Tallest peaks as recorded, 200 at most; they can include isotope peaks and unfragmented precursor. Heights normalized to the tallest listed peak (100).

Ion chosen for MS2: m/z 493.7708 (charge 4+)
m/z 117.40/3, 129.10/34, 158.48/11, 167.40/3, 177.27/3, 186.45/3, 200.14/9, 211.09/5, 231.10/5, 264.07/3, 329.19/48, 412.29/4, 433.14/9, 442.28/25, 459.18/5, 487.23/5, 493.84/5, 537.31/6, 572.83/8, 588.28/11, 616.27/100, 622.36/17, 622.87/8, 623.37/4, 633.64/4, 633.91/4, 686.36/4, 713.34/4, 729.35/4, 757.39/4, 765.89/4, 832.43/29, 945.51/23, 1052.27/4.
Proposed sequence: TRDNEIVAKLFNELGPR [0.99]
Modified residues: none; Chemical formula: C86H142N26O27; Theoretical neutral mass: 1971.0538 Da; Intensity explained: 74%; Cleavages seen: 9 of 16; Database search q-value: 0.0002; Protein: Large ribosomal subunit protein bL17 (rplQ, P0AG46); Taxon: Escherichia coli; Neutral mass: 1971.054 Da
Ion assignments: b(5) (616.27); y(3) (329.19); y(7) (832.43); y(4) (442.28); y(8) (945.51); y(11)²⁺ (622.36); a(5) (588.28); int. AK (200.14); y(10)²⁺ (572.83); y(11)²⁺+i (622.87); y(9)²⁺ (537.31); b(4) (487.23); y(11)²⁺+2i (623.37); b(13)²⁺ (765.89); b(6) (729.35); b(13)-NH3²⁺ (757.39); int. IVAK (412.29)

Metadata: The material is from Escherichia coli. Experimental condition: strain: chi1488 (minicell-producing); material: minicells (cell poles); extract: anti-GFP pull-down of MS2-GFP-bound RNA, on-bead tryptic digest. The enzyme used for digestion was trypsin. Acquired on Q Exactive Plus. Where isotope peaks gave a fragment's charge, it was converted to its singly charged m/z.